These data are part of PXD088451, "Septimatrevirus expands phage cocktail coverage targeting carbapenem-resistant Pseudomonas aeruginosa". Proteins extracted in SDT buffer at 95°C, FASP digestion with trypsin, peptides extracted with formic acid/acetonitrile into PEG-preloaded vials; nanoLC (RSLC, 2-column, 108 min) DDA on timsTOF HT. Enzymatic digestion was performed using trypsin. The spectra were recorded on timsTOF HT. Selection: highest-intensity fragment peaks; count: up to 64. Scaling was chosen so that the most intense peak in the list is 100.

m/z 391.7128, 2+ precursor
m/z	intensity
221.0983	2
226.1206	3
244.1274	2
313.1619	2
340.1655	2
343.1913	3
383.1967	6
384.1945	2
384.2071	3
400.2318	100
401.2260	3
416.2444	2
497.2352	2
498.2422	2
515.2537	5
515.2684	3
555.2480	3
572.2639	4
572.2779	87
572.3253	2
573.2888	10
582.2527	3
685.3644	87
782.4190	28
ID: PIGDPQR (prob. 98%)
Mass error: +3.6 ppm
Share of listed intensity explained: 87%
Bond coverage: 4 of 6
Neutral mass: 781.411 Da
Cleavage: one end was not made by the enzyme
Residues the ladder does not order: P5-R7
Peak identities: 226.1206 (internal PQ); 343.1913 (y6++); 383.1967 (b4); 400.2318 (y3); 515.2537 (y4); 555.2480 (y5-NH3); 572.2779 (y5); 685.3644 (y6); 782.4190 (prec)